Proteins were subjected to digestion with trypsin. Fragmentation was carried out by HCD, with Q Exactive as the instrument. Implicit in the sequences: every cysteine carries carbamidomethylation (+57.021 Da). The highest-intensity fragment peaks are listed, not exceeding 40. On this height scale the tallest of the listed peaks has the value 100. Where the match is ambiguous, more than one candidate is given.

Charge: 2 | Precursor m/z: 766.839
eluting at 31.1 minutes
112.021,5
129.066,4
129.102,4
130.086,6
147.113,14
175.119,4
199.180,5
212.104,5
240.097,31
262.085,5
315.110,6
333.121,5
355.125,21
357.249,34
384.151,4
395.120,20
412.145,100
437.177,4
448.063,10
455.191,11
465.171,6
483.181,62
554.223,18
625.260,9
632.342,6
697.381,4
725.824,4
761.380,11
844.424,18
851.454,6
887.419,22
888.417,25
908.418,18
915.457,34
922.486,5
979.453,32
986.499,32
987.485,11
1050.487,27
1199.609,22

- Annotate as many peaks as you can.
  147.113 = y1 +K; 357.249 = y3 +PL; 632.342 = y5 +M[Oxidation]Q; 761.380 = y6 +E; 908.418 = y7 +M[Oxidation]; 979.453 = y8 +A; 1050.487 = y9 +A; 240.097 = b2 +[Gln->pyro-Glu]-QQ; 355.125 = b3 +D; 412.145 = b4 +G; 483.181 = b5 +A; 554.223 = b6 +A; 625.260 = b7 +A; 129.102 = y1-H2O; 130.086 = y1-NH3; 697.381 = y6-CH4SO; 844.424 = y7-CH4SO; 915.457 = y8-CH4SO; 986.499 = y9-CH4SO; 395.120 = b4-NH3; 465.171 = b5-H2O; 212.104 = a2; 384.151 = a4; 129.066 = int. GA

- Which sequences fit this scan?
  [Gln->pyro-Glu]-QQDGAAAM[Oxidation]EM[Oxidation]QPLK, firm

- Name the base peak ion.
  The peak at m/z 412.145 is assigned to b4, which represents the first 4 residues (QQDG), charge 1+.

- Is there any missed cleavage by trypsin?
  None were missed.

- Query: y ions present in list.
  y1, y3, y5, y6, y7, y8 and y9.